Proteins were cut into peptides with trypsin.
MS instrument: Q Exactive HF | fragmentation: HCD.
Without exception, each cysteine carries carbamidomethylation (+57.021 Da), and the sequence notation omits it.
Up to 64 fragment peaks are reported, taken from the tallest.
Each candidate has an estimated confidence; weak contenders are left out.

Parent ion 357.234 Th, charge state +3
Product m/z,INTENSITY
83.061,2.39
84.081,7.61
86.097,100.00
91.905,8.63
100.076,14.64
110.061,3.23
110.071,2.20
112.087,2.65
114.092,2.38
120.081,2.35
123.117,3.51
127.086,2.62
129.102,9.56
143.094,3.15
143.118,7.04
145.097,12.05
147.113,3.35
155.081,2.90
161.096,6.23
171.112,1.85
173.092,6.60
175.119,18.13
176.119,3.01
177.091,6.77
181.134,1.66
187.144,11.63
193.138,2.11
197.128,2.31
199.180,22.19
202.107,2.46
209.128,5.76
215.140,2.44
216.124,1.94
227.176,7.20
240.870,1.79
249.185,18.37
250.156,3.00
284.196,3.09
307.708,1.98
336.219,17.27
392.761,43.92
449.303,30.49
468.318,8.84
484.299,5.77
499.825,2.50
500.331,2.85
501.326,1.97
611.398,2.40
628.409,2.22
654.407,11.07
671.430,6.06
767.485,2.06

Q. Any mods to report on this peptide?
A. None to report.

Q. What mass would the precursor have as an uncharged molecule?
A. A neutral mass of 1068.680 Da follows from (m/z − 1.00728) × 3.

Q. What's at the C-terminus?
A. That is arginine (R).

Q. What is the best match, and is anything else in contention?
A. ATLLGLGLRR
How sure: near certain

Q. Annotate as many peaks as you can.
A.
| m/z | ion |
|---|---|
| 86.097 | imm. L/I |
| 112.087 | imm. R-17 |
| 143.118 | int. LG-28 |
| 145.097 | a2 |
| 155.081 | b2-18 |
| 171.112 | int. LG |
| 173.092 | b2 |
| 175.119 | y1 |
| 187.144 | int. TL-28 |
| 197.128 | int. TL-18 |
| 199.180 | int. LL-28 |
| 215.140 | int. TL |
| 227.176 | int. LL |
| 284.196 | int. LLG |
| 307.708 | y5(2+) |
| 336.219 | y6(2+) |
| 392.761 | y7(2+) |
| 449.303 | y8(2+) |
| 484.299 | y4-17 |
| 499.825 | y9(2+) |
| 500.331 | y9(2+) iso1 |
| 501.326 | y4 |
| 654.407 | y6-17 |
| 671.430 | y6 |
| 767.485 | y7-17 |

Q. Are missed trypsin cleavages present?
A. The sequence shows 1: after R9.

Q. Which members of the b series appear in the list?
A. b2.